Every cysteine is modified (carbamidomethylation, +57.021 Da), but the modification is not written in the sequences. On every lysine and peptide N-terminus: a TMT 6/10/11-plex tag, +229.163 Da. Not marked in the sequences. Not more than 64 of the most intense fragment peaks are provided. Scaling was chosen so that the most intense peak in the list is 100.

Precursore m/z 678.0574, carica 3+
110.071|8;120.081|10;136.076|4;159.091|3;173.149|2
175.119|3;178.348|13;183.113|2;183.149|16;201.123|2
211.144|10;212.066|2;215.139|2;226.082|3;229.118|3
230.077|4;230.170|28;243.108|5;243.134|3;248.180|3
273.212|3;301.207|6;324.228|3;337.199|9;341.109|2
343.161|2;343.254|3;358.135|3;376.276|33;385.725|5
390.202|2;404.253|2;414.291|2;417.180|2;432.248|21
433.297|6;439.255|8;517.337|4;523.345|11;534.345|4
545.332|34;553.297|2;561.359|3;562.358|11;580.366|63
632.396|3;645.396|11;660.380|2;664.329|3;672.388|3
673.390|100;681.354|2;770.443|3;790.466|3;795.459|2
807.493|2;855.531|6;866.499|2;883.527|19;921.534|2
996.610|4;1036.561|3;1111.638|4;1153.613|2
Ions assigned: 376.276 -> y1, 523.345 -> y2, 580.366 -> y3, 807.493 -> y5, 404.253 -> y5^2, 921.534 -> y6, 1036.561 -> y7, 301.207 -> b1, 432.248 -> b2, 545.332 -> b3, 673.390 -> b4, 770.443 -> b5, 883.527 -> b6, 996.610 -> b7, 1111.638 -> b8, 562.358 -> y3-18, 790.466 -> y5-17, 273.212 -> a1, 517.337 -> a3, 645.396 -> a4, 855.531 -> a6, 672.388 -> prec-17^3, 183.149 -> int. PL-28, 201.123 -> int. LD-28, 211.144 -> int. PL, 229.118 -> int. LD, 230.077 -> int. DN, 243.108 -> int. NQ, 324.228 -> int. PLL, 343.161 -> int. LDN, 358.135 -> int. DNQ, 439.255 -> int. PLLD, 553.297 -> int. PLLDN, 681.354 -> int. PLLDNQ, 120.081 -> imm F, 230.170 -> tag ion
Best hit: AMLQPLLDNQVGFK - secure, 99%
Modifications: only the fixed ones
Calculated mass: 2031.1593 Da
Matched intensity: 82%
Backbone bonds with an ion: 12 of 13
Measured neutral mass: 2031.150 Da

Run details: The study covers Homo sapiens and Mus musculus. Sample conditions: material: patient-derived xenograft tumor; clinical group: ER-positive breast cancer; fraction: 04. The digest was prepared with trypsin. Note that the data were acquired on LTQ Orbitrap with HCD fragmentation.